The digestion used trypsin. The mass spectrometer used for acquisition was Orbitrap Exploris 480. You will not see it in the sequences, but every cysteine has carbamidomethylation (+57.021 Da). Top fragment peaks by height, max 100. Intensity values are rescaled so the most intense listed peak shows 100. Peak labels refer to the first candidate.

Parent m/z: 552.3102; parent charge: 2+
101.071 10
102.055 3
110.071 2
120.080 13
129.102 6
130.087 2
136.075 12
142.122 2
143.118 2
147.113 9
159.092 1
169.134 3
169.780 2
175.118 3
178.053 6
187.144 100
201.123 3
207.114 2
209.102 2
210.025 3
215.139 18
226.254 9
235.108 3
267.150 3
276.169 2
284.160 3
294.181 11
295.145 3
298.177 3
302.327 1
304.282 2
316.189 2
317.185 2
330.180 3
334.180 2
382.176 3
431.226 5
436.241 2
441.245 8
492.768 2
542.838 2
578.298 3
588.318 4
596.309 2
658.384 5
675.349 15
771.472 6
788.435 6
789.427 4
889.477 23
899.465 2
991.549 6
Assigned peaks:
imm. F	120.080
y1-H2O	129.102
y1-NH3	130.087
y1	147.113
a2	187.144
internal LS	201.123
internal SF-CO	207.114
b2	215.139
internal SF	235.108
internal FF-CO	267.150
y2-H2O	276.169
y2	294.181
internal FF	295.145
b3-H2O	298.177
b3	316.189
internal SFF	382.176
y7-H2O(2+)	436.241
y3	441.245
y4	588.318
y5	675.349
y6	788.435
y7	889.477
Proposed peptide: TLTLSFFFK 0.99
Modified residues: none | Formula: C56H82N10O13 | Precursor mass error: -0.4 ppm | Intensity explained: 69% | Cleavages seen: 7 of 8 | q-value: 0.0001 | Protein's organism: Homo sapiens | Neutral mass: 1102.606 Da